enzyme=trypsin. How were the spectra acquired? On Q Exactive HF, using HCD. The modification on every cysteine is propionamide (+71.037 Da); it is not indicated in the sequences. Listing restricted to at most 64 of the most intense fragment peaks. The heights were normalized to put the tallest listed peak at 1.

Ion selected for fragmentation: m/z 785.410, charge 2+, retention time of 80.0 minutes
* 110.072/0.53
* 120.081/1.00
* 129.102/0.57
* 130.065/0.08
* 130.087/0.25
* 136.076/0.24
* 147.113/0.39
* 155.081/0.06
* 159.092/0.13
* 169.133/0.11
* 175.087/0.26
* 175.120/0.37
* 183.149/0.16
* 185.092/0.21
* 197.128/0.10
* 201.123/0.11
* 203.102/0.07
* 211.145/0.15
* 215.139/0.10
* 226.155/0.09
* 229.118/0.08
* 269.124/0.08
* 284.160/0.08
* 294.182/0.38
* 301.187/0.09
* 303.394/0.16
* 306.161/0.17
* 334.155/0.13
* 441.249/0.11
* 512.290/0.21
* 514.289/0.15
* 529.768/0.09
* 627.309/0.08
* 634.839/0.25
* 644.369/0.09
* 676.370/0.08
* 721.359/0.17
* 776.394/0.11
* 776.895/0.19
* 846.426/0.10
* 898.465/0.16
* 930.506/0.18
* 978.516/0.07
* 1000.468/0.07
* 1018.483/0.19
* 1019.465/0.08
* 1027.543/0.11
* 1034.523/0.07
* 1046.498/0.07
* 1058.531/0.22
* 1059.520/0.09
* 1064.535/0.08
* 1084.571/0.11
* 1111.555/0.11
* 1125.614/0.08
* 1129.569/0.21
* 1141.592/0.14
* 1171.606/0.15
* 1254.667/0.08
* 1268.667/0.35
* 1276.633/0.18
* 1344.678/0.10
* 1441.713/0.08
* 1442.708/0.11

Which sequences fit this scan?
{"KPGNFQGTLDAFFK": "99%"}

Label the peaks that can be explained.
F immonium = 120.081; y_1-H2O = 129.102; y_1-NH3 = 130.087; y_1 = 147.113; b_2 = 226.155; internal PGN = 269.124; y_2 = 294.182; y_3 = 441.249; y_4 = 512.290; b_10++ = 529.768; y_5 = 627.309; y_13++ = 721.359; parent-H2O++ = 776.394; parent-NH3++ = 776.895; y_8 = 898.465; b_10 = 1058.531; b_11-H2O = 1111.555; b_11 = 1129.569; b_12 = 1276.633; y_12 = 1344.678; y_13 = 1441.713; y_13 isotope = 1442.708

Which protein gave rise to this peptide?
Mitochondrial glutathione transporter SLC25A40 (SLC25A40, Q8TBP6), residues 80 to 93.

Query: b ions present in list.
b2, b10, b11 and b12.

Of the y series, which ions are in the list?
y1, y2, y3, y4, y5, y8, y12 and y13.